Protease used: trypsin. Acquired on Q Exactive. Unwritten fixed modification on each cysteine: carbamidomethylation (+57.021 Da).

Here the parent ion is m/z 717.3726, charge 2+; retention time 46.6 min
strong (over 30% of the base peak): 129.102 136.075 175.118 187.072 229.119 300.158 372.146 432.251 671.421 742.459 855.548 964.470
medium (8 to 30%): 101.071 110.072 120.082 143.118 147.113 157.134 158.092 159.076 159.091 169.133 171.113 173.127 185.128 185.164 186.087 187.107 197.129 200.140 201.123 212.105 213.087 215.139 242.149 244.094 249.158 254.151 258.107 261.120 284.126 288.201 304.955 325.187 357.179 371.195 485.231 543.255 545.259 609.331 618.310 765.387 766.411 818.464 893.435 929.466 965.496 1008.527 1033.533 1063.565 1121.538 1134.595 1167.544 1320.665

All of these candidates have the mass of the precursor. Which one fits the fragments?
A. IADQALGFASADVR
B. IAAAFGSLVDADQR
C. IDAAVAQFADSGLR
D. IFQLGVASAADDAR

(C)
Count of matched b and y ions: 7 for A, 3 for B, 13 for C and 2 for D.

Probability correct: 99%
Matched peaks: Q immonium 101.071, F immonium 120.082, y1-NH3 158.092, y1 175.118, a2 201.123, b2 229.119, int AAV 242.149, int DAA 258.107, y2 288.201, b3 300.158, int DAAV 357.179, b4 371.195, y4 432.251, y6 618.310, y7 765.387, y8 893.435, y9 964.470, y10 1063.565, y11 1134.595, y13 1320.665